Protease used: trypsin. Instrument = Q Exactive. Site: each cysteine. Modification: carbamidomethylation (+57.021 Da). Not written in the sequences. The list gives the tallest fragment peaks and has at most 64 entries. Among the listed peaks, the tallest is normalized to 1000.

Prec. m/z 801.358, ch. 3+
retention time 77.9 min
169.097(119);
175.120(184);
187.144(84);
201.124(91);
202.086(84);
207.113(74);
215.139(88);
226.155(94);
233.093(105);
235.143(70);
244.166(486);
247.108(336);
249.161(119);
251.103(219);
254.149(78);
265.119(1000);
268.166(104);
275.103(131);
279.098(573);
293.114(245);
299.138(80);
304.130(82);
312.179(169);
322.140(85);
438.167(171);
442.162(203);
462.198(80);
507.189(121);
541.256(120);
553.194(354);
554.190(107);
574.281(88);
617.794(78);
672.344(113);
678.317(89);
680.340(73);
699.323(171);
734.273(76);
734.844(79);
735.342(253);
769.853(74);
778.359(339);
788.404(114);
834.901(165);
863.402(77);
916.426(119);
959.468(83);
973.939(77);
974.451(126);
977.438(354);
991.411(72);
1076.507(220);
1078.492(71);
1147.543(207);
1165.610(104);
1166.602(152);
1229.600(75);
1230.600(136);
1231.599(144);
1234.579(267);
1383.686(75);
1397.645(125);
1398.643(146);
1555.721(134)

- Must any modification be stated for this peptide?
  Nope.

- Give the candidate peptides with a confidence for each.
  EYYDYLSAYSAVNQGHCHPK
Confidence in the match: very high

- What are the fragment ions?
  int(LS) 201.124
y2-18 226.155
int(YS-18) 233.093
y2 244.166
int(YS) 251.103
a2 265.119
b2-18 275.103
int(YD) 279.098
b2 293.114
int(SAY-18) 304.130
int(SAY) 322.140
b3-18 438.167
int(YYD) 442.162
y4 541.256
b4-18 553.194
y10^2 574.281
y11^2 617.794
y5 678.317
y12^2 699.323
b5 734.273
y13^2 734.844
y6 735.342
y14-17^2 769.853
y14^2 778.359
y15^2 834.901
y7 863.402
y16^2 916.426
y17^2 973.939
y8 977.438
y9 1076.507
y10 1147.543
y11 1234.579
y12 1397.645
y12 M+1 1398.643
y14 1555.721

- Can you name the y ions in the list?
  y2, y4, y5, y6, y7, y8, y9, y10, y11, y12, y13, y14, y15, y16 and y17.

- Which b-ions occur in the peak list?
  b2 and b5.

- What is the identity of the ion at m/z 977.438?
  m/z 977.438 is y8: the last 8 residues (NQGHCHPK), charge 1+.

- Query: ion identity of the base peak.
  m/z 265.119, ion a2, the first 2 residues (EY), charge 1+, minus CO.